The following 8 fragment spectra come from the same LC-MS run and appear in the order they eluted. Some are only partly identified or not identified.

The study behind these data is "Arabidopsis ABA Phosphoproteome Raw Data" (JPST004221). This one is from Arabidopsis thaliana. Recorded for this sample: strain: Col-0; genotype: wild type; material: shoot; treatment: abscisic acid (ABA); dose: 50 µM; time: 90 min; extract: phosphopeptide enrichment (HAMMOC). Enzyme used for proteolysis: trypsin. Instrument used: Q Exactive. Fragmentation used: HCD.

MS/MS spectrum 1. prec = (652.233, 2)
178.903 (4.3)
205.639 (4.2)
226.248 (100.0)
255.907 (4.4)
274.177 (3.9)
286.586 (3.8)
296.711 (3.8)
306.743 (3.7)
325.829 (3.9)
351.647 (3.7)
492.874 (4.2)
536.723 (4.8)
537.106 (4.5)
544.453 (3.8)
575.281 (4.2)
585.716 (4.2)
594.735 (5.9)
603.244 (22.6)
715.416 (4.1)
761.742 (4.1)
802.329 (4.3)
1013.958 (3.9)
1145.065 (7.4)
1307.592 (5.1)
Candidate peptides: no reliable match
Measured neutral mass: 1302.451 Da

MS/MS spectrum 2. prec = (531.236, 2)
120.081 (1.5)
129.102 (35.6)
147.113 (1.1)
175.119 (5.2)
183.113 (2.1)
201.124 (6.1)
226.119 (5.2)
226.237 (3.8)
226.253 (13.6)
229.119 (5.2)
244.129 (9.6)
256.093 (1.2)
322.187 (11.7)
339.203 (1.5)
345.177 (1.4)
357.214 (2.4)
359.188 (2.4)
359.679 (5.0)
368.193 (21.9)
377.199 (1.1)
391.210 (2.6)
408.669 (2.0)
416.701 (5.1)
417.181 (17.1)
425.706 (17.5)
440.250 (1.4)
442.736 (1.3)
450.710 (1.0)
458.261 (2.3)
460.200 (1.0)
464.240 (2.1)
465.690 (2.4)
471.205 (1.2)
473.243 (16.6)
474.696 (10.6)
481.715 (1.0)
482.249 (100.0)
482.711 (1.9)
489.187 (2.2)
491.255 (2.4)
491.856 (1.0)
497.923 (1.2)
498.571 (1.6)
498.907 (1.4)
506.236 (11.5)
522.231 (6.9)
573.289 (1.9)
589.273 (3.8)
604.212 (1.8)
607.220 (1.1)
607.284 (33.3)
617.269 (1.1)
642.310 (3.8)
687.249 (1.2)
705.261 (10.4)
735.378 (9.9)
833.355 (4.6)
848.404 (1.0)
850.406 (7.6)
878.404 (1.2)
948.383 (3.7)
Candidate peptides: {"LDKTDS(+79.97)FR": "98%"}
Measured neutral mass: 1060.457 Da
Explained peaks: 120.081 immonium F; 175.119 y(1); 201.124 a(2); 229.119 b(2); 244.129 DK internal; 322.187 y(2); 339.203 b(3)-H2O; 345.177 DKT internal; 357.214 b(3); 368.193 y(6)-H3PO4²⁺; 391.210 y(3)-H3PO4; 408.669 y(6)-NH3²⁺; 417.181 y(6)²⁺; 425.706 y(7)-H3PO4²⁺; 440.250 b(4)-H2O; 458.261 b(4); 465.690 y(7)-H2O²⁺; 474.696 y(7)²⁺; 482.249 prec-H3PO4²⁺; 489.187 y(3); 506.236 y(4)-H3PO4; 522.231 prec-H2O²⁺; 573.289 b(5); 604.212 y(4); 607.284 y(5)-H3PO4; 642.310 b(6)-H3PO4; 687.249 y(5)-H2O; 705.261 y(5); 735.378 y(6)-H3PO4; 833.355 y(6); 850.406 y(7)-H3PO4; 948.383 y(7)

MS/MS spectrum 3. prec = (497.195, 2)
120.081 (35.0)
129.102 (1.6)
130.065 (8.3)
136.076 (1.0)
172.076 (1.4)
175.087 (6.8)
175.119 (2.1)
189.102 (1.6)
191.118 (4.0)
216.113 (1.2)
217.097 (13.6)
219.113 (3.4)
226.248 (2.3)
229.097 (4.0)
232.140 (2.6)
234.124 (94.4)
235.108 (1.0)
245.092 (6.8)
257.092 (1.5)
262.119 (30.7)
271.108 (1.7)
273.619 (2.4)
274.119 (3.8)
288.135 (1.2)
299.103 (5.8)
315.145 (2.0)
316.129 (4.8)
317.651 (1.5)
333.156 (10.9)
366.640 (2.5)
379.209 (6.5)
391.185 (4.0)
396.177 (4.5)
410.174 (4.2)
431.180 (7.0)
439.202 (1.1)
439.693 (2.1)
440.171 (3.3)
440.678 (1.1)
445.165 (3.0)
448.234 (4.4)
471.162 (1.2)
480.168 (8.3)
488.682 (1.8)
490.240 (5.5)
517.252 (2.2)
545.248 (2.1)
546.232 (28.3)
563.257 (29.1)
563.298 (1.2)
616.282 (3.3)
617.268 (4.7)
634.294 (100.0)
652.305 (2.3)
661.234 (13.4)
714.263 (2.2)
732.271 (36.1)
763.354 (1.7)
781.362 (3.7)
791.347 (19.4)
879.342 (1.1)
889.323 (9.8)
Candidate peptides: no confident match
Measured neutral mass: 992.375 Da

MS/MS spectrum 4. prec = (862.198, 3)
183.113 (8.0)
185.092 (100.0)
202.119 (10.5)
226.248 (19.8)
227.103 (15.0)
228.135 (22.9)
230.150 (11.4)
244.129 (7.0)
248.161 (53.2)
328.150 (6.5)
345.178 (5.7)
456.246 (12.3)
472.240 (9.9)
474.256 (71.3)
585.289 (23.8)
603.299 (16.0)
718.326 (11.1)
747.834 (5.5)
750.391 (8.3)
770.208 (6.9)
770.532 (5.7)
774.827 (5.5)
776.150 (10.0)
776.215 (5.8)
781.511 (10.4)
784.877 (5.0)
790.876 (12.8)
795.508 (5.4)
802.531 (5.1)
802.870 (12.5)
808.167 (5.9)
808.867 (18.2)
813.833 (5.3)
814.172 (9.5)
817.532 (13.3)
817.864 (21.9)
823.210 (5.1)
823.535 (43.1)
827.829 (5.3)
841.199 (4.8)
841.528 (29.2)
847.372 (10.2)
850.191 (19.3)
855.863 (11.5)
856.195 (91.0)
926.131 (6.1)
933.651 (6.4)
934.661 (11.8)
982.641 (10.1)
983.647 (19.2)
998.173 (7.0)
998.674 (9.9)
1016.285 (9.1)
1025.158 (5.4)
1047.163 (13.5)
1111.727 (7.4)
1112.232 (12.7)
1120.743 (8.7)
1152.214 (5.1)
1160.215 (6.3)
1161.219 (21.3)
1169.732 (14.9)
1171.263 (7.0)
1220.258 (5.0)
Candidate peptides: no confident match
Measured neutral mass: 2583.572 Da

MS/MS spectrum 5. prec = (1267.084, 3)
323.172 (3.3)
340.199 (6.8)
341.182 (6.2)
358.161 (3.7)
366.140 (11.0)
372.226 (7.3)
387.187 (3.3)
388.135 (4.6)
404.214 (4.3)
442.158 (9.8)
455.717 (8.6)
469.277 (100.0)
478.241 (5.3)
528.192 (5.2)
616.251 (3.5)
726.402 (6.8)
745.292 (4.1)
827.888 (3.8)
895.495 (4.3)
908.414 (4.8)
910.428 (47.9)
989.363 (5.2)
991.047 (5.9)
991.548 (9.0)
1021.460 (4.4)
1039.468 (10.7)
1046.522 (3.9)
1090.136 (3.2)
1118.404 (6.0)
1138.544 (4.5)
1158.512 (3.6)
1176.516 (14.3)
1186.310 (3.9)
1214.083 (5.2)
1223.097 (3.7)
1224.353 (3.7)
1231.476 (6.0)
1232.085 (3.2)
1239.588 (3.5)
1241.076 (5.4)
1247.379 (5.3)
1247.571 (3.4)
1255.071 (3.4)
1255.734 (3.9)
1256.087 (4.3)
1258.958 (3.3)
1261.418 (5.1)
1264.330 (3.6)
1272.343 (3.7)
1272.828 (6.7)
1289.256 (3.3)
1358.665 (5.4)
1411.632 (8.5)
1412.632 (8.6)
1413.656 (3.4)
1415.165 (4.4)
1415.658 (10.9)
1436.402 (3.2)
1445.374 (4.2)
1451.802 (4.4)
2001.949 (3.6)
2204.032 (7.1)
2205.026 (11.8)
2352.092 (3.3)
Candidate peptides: not identified
Measured neutral mass: 3798.230 Da

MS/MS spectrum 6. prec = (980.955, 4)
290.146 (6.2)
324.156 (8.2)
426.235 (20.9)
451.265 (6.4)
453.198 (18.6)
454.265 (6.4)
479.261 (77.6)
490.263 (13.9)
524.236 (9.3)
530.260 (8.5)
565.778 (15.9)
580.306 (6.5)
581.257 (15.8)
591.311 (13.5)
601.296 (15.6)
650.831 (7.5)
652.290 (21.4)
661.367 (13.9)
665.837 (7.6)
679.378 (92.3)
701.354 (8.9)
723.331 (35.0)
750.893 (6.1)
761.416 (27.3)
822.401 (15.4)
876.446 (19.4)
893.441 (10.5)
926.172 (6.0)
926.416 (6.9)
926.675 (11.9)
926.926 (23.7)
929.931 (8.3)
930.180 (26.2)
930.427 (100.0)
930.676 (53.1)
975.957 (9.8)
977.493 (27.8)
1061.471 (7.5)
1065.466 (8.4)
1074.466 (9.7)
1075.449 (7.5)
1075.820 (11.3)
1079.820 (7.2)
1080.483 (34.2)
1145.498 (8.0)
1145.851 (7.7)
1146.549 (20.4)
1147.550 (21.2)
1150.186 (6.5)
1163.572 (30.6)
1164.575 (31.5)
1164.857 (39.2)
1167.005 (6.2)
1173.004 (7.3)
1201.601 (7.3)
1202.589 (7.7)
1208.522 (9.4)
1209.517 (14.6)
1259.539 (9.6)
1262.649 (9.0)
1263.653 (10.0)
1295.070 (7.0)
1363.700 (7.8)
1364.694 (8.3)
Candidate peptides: unidentified
Measured neutral mass: 3919.791 Da

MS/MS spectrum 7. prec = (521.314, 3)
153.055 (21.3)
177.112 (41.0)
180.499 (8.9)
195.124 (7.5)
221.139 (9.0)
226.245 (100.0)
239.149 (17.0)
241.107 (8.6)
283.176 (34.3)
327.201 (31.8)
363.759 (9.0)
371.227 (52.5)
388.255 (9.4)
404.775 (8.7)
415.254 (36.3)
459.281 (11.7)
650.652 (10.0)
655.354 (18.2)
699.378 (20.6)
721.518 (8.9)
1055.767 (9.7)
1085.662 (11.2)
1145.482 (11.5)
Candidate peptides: unknown
Measured neutral mass: 1560.920 Da

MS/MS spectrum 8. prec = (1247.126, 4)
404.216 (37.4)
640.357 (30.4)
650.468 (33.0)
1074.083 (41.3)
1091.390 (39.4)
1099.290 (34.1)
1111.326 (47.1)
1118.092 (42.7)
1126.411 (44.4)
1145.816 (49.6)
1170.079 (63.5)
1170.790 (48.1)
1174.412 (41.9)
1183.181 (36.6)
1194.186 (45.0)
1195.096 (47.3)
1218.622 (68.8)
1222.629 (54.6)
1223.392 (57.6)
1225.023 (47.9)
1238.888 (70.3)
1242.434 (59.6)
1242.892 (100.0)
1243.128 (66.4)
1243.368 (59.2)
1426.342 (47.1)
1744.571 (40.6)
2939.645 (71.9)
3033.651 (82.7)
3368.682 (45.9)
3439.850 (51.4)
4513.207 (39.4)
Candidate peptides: no confident match
Measured neutral mass: 4984.475 Da